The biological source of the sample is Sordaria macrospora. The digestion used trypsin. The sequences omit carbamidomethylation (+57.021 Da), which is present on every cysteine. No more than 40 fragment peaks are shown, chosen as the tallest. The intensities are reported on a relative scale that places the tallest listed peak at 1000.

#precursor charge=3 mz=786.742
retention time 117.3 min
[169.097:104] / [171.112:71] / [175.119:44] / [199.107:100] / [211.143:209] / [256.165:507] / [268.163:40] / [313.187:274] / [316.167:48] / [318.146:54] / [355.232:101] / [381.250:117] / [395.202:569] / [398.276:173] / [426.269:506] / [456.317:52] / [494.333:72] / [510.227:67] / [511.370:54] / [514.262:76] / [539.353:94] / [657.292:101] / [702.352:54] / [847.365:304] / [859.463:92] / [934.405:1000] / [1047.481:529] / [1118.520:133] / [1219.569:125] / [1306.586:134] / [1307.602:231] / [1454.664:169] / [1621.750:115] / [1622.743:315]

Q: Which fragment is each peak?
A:
934.41: y7
395.20: y3
1047.48: y8
256.17: b3
426.27: b5
847.37: y6
211.14: int(IP)
398.28: a5
1306.59: y11
1118.52: y9
1219.57: y10
381.25: int(LGIP)
1621.75: y14
169.10: int(PA)
657.29: y5
355.23: int(ALLG)
199.11: int(PT)
539.35: b6
514.26: int(PTPAF)
171.11: int(LG)
510.23: y4
316.17: int(PAF)
175.12: y1
268.16: int(GIP)

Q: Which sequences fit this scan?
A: AALLGIPTPAFSTALSW(kyn)FDGYR (90%)